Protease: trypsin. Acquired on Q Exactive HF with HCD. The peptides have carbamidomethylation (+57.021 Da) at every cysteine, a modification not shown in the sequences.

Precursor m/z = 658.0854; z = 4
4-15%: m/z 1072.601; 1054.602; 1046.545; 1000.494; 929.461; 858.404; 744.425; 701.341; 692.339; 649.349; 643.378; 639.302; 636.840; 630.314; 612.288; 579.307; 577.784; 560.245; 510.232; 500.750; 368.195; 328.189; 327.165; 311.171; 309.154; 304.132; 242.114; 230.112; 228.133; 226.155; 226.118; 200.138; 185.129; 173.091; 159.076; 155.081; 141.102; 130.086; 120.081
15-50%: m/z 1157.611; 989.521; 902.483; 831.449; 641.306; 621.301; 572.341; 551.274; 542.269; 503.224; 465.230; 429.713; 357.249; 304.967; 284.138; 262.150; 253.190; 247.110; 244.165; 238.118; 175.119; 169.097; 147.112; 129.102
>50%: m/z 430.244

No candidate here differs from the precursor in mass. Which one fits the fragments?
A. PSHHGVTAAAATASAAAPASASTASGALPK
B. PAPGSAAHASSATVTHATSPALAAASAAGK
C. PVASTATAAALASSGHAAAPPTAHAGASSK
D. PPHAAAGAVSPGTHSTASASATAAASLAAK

Best fit: A
Matched ions (b and y): 20 for A, 2 for B, 1 for C and 2 for D.

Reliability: very strong
Peak annotations: {"129.102": "y1-H2O", "244.165": "y2", "357.249": "y3", "542.269": "b12-H2O 2+", "147.112": "y1", "465.230": "b10 2+", "831.449": "y9", "621.301": "b14-H2O 2+", "429.713": "b9 2+", "1157.611": "y13", "902.483": "y10", "989.521": "y11", "551.274": "b12 2+", "572.341": "y6", "701.341": "b16 2+", "130.086": "y1-NH3", "500.750": "b11 2+", "577.784": "b13-H2O 2+", "230.112": "b4 2+", "226.155": "y2-H2O", "929.461": "b10", "1000.494": "b11", "579.307": "y13 2+", "630.314": "b14 2+", "643.378": "y7", "311.171": "int(AAAP)", "692.339": "b16-H2O 2+", "744.425": "y8", "327.165": "int(APAS)"}